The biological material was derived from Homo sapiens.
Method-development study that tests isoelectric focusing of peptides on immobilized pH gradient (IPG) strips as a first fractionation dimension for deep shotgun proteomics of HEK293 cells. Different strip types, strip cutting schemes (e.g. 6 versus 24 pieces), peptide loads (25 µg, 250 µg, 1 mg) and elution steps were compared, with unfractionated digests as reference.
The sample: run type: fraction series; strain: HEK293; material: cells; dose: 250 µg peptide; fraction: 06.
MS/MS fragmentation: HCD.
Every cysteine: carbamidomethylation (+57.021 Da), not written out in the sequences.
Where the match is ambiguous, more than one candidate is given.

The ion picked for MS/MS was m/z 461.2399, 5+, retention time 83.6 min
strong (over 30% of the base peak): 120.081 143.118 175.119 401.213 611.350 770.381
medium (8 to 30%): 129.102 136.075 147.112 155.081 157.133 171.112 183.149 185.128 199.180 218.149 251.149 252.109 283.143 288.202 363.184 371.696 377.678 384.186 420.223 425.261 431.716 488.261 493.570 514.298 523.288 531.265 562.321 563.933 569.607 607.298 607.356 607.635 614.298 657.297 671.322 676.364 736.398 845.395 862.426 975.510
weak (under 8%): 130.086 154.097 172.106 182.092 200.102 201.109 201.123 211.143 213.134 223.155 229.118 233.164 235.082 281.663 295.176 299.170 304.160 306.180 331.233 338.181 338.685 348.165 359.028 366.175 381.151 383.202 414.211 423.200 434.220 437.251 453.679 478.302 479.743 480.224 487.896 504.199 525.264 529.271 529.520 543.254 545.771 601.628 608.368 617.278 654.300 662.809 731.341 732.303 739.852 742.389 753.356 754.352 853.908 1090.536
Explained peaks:
mz,ion
175.119,y1
288.202,y2
425.261,y3
213.134,y3++
562.321,y4
281.663,y4++
676.364,y5
338.685,y5++
862.426,y7
431.716,y7++
975.510,y8
488.261,y8++
1090.536,y9
545.771,y9++
614.298,y10++
671.322,y11++
739.852,y12++
493.570,y12+++
531.265,y13+++
853.908,y14++
569.607,y14+++
607.298,y15+++
171.112,b2
299.170,b3
845.395,y7-NH3
423.200,y7-NH3++
479.743,y8-NH3++
662.809,y11-NH3++
731.341,y12-NH3++
143.118,a2
366.175,internal DLH
381.151,internal ENH
607.635,y15+++ iso1
Putative peptide: AVQALIDLHNHDLGENHHLR
P(correct): 99%
Also possible: none close
Share of listed intensity explained: 35%; Bonds covered: 16 of 19; From protein: Polypyrimidine tract-binding protein 1 (PTBP1, P26599); Position in protein: 530-549; Species: Homo sapiens; Neutral mass: 2301.163 Da